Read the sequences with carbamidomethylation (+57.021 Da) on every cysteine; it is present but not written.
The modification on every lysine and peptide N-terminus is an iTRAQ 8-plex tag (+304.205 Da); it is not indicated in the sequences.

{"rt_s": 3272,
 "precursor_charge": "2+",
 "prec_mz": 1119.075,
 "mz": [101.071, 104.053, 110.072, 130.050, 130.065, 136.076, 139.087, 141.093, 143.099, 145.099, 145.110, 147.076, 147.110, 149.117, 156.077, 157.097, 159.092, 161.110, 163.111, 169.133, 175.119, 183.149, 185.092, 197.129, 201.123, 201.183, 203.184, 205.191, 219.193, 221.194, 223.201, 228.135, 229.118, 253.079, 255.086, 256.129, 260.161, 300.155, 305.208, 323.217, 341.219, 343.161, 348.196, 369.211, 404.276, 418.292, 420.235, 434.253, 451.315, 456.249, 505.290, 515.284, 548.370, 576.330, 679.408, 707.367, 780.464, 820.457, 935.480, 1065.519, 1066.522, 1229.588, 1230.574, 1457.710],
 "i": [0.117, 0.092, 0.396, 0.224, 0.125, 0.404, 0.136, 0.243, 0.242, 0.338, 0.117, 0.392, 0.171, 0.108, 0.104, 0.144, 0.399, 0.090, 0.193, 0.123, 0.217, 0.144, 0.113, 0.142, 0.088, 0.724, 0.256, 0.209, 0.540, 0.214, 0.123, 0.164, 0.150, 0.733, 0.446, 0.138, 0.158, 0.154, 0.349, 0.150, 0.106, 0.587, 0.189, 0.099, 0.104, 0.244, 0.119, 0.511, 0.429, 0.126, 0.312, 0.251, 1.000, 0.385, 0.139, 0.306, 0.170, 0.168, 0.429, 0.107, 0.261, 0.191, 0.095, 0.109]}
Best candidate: EAAMLDMYLDTMPK
Confidence: 99%
PTMs: only the fixed ones
Formula: C84[13C]14H161N21[15N]2O29S3
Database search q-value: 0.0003
Measured neutral mass: 2236.135 Da
Annotated peaks:
imm(M) 104.053
imm(Y) 136.076
b1 434.253
y1 451.315
b2 505.290
y2 548.370
b3 576.330
y3 679.408
b4 707.367
y4 780.464
b5 820.457
b6 935.480
b7 1066.522
b8 1229.588
b10 1457.710

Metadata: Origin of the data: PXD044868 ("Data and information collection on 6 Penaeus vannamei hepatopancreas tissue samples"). The sample under study is from Penaeus vannamei. The digestion used trypsin. Acquired on Q Exactive HF.